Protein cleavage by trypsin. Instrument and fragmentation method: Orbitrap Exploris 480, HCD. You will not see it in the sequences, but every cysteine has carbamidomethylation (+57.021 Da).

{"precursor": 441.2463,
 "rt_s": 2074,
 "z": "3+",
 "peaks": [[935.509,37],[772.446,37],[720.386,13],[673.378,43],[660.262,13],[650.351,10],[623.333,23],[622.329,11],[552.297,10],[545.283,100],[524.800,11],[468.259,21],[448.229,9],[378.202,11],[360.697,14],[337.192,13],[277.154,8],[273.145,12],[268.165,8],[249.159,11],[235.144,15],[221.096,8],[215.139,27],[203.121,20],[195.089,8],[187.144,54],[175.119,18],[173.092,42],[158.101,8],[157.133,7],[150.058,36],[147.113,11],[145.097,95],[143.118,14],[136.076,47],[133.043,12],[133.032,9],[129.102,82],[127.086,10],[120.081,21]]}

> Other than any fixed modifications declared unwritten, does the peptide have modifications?
No.

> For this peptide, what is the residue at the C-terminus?
Arginine (R).

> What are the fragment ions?
y1 175.119
y3 448.229
y4 545.283
y4²⁺ 273.145
y5 673.378
y5²⁺ 337.192
y6 772.446
y7 935.509
y7²⁺ 468.259
y8²⁺ 524.800
b2 173.092
a2 145.097
internal-TL-CO 187.144
internal-TL 215.139
internal-LY-CO 249.159
internal-LY 277.154
internal-TLY 378.202
immonium Y 136.076

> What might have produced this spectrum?
TATLYVKPWSR
Estimated probability: 99%

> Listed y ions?
y1, y3, y4, y5, y6, y7 and y8.

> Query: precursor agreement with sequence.
Theoretical m/z = 441.2470, thus error = -1.5 ppm.

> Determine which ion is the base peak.
The peak at m/z 545.283 belongs to y4, i.e. the last 4 residues (PWSR), charge 1+.

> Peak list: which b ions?
b2.